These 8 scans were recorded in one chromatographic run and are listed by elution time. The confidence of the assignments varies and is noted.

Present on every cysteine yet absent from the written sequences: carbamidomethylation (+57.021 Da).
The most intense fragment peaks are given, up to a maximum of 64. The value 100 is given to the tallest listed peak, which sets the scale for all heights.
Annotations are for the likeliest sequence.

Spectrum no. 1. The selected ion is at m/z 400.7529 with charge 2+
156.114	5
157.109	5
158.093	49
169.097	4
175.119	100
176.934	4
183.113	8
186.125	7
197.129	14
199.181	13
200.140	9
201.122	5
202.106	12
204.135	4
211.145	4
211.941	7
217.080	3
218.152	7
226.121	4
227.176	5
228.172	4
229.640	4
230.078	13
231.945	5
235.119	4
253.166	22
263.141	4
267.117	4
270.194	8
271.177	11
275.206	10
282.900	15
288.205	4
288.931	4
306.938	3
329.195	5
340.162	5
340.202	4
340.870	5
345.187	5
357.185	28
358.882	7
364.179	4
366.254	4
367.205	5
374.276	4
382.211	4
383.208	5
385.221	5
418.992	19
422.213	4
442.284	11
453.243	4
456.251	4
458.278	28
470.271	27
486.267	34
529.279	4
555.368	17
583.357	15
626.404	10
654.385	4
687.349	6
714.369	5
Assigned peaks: 200.14 [y2-H2O] | 201.12 [y2-NH3] | 218.15 [y2] | 329.20 [a3] | 340.16 [b3-NH3] | 357.19 [b3] | 453.24 [b4-NH3] | 470.27 [b4] | 583.36 [b5] | 654.39 [b6]
Peptide call: RAEILAK
Assignment confidence: 60%
Neutral mass: 799.491 Da

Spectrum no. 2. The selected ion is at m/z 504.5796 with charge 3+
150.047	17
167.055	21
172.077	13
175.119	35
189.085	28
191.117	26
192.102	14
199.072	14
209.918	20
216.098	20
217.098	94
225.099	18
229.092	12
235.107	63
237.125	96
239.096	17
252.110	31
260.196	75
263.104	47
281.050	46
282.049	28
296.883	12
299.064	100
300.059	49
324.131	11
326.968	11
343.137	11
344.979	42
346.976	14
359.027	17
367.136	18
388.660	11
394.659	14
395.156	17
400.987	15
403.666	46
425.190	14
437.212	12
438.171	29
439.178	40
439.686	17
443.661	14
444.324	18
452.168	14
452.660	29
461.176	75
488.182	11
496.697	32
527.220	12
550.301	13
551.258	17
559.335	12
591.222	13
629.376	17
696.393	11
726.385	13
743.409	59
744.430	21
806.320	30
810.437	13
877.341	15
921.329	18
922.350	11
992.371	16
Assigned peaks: 235.11 [a2] | 260.20 [y2] | 263.10 [b2] | 343.14 [b6-NH3 2+] | 444.32 [y4] | 461.18 [b4-NH3] | 559.34 [y5] | 696.39 [y6] | 810.44 [y7]
Peptide call: FDTNSHNHDALLK
Assignment confidence: 99%
Error: +0.3 ppm
Cleavages seen: 6 of 12
Neutral mass: 1510.717 Da
Residues the ladder does not order: F1-D2, T3-H6, A10-L11, L12-K13

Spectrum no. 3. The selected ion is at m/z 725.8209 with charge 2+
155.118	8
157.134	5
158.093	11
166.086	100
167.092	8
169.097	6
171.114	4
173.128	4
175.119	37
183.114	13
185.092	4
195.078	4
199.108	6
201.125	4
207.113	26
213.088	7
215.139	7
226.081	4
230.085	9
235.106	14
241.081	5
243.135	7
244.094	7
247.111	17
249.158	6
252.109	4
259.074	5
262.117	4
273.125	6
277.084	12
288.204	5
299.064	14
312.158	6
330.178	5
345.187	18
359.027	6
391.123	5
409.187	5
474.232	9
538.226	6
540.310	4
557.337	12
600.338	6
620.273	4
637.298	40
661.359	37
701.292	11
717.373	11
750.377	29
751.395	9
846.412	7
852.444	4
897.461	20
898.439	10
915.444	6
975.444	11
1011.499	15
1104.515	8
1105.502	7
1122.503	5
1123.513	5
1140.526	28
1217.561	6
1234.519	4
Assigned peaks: 158.09 [y1-NH3] | 175.12 [y1] | 183.11 [b2-CH4SO] | 247.11 [b2] | 345.19 [y3-CH4SO] | 409.19 [y3] | 474.23 [y4-CH4SO] | 538.23 [y4] | 701.29 [y5] | 750.38 [y6-CH4SO] | 1140.53 [y9-CH4SO]
Peptide call: VM[+15.9949]ENFIYESM[+15.9949]R
Assignment confidence: 90%
Error: +0.3 ppm
Cleavages seen: 5 of 10
Source protein: Aromatase (CYP19A1, P11511)
Neutral mass: 1449.627 Da
Residues the ladder does not order: V1-M2, E3-I6, S9-M10

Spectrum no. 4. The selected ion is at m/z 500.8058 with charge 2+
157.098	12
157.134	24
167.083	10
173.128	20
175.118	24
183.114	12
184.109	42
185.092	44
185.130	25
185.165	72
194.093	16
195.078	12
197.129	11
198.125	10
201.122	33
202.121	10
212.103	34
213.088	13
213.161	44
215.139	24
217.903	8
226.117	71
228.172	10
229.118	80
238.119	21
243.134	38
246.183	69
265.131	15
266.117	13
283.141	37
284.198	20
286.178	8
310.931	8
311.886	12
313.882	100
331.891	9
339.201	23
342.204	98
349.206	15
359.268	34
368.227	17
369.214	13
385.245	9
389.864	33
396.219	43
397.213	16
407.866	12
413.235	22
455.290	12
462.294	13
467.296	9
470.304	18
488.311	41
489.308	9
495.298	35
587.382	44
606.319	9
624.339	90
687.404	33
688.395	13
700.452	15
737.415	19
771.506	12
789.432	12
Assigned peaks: 173.13 [a2] | 183.11 [b2-H2O] | 201.12 [b2] | 349.21 [y3] | 462.29 [y4] | 687.40 [y6]
Peptide call: LSIPQITTK
Assignment confidence: 80%
Neutral mass: 999.597 Da

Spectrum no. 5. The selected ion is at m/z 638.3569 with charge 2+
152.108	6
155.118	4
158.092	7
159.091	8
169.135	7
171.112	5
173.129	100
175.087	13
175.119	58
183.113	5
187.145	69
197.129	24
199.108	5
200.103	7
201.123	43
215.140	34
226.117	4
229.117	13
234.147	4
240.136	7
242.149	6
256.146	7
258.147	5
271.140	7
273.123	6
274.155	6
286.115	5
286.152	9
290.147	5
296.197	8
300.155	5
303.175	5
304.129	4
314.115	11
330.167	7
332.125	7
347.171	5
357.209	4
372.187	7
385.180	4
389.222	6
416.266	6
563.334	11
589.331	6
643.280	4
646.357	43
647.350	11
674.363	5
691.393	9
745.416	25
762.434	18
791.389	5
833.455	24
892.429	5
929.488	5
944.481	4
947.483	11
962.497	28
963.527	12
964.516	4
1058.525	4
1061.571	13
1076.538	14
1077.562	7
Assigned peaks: 158.09 [y1-NH3] | 173.13 [internal-TV-CO] | 175.12 [y1] | 183.11 [internal-TV-H2O] | 187.15 [a2] | 197.13 [b2-H2O] | 200.10 [internal-AQ] | 201.12 [internal-TV] | 215.14 [b2] | 229.12 [internal-VE] | 242.15 [internal-IQ] | 271.14 [internal-AAQ] | 286.15 [y2-NH3] | 296.20 [b3-H2O] | 300.16 [internal-VEA] | 303.18 [y2] | 330.17 [internal-TVE] | 347.17 [internal-AQF] | 389.22 [internal-QFI] | 416.27 [y3] | 563.33 [y4] | 674.36 [y5-NH3] | 691.39 [y5] | 762.43 [y6] | 833.46 [y7] | 944.48 [y8-H2O] | 962.50 [y8] | 1061.57 [y9]
Peptide call: LTVEAAQFIQR
Assignment confidence: 99%
Error: +0.8 ppm
Cleavages seen: 9 of 10
Source protein: Steryl-sulfatase (STS, P08842)
Neutral mass: 1274.699 Da
Residues the ladder does not order: L1-T2

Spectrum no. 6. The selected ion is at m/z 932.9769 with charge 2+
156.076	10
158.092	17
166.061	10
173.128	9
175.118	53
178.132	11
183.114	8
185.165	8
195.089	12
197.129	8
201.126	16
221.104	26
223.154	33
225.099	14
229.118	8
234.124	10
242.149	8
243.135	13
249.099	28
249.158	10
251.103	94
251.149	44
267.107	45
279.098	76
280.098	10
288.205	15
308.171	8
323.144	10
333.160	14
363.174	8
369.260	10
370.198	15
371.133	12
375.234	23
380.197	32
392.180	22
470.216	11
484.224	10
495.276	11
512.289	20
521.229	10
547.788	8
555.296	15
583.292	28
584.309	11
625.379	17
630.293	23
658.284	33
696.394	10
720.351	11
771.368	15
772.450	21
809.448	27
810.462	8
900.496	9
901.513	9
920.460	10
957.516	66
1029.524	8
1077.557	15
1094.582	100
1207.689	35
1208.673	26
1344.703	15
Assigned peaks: 158.09 [y1-NH3] | 175.12 [y1] | 223.15 [internal-HL-CO] | 225.10 [internal-HS] | 243.14 [internal-IE] | 249.10 [internal-EH-H2O] | 251.10 [a2] | 251.15 [internal-HL] | 267.11 [internal-EH] | 279.10 [b2] | 288.21 [y2] | 308.17 [internal-LHG] | 323.14 [internal-HGQ] | 375.23 [y3] | 392.18 [b3] | 470.22 [internal-HGQF] | 495.28 [y4-NH3] | 512.29 [y4] | 521.23 [b4] | 547.79 [y9 2+] | 625.38 [y5] | 658.28 [b5] | 771.37 [b6] | 772.45 [y6] | 900.50 [y7] | 957.52 [y8] | 1077.56 [y9-NH3] | 1094.58 [y9] | 1207.69 [y10] | 1344.70 [y11]
Peptide call: DYIEHLHGQFLHSLR
Assignment confidence: 99%
Error: +0.7 ppm
Cleavages seen: 13 of 14
Source protein: 11-beta-hydroxysteroid dehydrogenase type 2 (HSD11B2, P80365)
Neutral mass: 1863.939 Da
Residues the ladder does not order: D1-Y2

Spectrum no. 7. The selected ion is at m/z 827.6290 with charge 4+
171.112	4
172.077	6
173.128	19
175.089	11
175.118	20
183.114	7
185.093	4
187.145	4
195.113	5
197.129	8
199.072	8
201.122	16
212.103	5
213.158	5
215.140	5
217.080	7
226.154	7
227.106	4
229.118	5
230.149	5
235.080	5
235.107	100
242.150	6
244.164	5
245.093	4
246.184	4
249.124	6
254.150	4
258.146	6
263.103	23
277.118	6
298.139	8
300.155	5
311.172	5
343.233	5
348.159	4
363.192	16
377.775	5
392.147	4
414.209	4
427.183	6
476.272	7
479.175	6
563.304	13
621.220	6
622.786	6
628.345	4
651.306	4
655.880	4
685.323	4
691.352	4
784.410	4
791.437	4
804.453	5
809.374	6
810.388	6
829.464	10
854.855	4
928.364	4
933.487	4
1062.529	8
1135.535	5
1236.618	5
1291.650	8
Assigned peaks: 173.13 [internal-SL-CO] | 183.11 [internal-SL-H2O] | 187.15 [internal-IT-CO] | 197.13 [internal-IT-H2O] | 199.07 [internal-ES-H2O] | 201.12 [internal-SL] | 215.14 [internal-IT] | 217.08 [internal-ES] | 229.12 [internal-EV] | 230.15 [internal-TK] | 235.11 [a2] | 242.15 [internal-IQ] | 245.09 [b2-H2O] | 249.12 [internal-FE-CO] | 258.15 [y2-H2O] | 263.10 [b2] | 277.12 [internal-FE] | 300.16 [internal-DAI] | 343.23 [internal-ITK] | 363.19 [y3] | 392.15 [b3] | 476.27 [y4] | 479.18 [b4] | 563.30 [y5] | 691.35 [y6] | 804.45 [y7] | 933.49 [y8] | 1062.53 [y9] | 1291.65 [y11]
Peptide call: DFESLCSDHEVSHSSDAITKEEIQSISEK
Assignment confidence: 90%
Error: +1.1 ppm
Cleavages seen: 11 of 28
Source protein: Uridylate-specific endoribonuclease (ENDOU, P21128)
Neutral mass: 3306.487 Da
Residues the ladder does not order: D1-F2, L5-I18, T19-K20, S27-K29

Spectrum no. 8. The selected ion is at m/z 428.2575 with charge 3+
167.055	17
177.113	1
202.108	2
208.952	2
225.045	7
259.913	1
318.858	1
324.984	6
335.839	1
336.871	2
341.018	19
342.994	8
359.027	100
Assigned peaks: no ion series assigned
Peptide call: not identified
Neutral mass: 1281.751 Da

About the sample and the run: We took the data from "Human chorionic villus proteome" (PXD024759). This sample is of Homo sapiens origin. Sample details: material: chorionic villus. Cleavage enzyme: trypsin. Acquisition was done on Q Exactive.